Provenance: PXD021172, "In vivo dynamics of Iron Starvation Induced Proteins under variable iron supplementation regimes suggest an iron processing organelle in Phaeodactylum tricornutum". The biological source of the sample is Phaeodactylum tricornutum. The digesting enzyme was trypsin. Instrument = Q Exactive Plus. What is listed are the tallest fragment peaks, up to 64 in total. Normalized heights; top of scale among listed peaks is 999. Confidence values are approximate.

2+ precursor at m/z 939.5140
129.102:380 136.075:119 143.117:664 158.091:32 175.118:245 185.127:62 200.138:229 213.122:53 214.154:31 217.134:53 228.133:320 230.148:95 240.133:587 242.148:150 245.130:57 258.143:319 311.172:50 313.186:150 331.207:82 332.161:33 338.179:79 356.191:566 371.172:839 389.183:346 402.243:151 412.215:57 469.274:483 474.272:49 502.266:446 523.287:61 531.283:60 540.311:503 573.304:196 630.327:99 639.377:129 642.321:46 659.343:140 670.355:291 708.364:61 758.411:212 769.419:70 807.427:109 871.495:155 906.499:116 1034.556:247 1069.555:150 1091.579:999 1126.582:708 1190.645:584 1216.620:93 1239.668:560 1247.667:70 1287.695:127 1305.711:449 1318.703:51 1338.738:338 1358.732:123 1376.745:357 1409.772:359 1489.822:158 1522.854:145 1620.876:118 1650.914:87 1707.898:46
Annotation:
175.12,y1 +R
331.21,y3 +GV
402.24,y4 +A
531.28,y5 +E
659.34,y6 +Q
758.41,y7 +V
871.50,y8 +L
1034.56,y9 +Y
1091.58,y10 +G
1190.65,y11 +V
1620.88,y15
1707.90,y16 +S
258.14,b2 +(cam)-IS
158.09,y1-NH3
642.32,y6-NH3
240.13,b2-H2O
670.36,b6-H2O
769.42,b7-H2O
143.12,a1
230.15,a2
228.13,AGV internal
332.16,M(ox)LA internal
136.08,imm(Y)
Assignment: (cam)-ISM(ox)LAVVGYLVQEAGVR (more likely than not)
Neutral mass: 1877.013 Da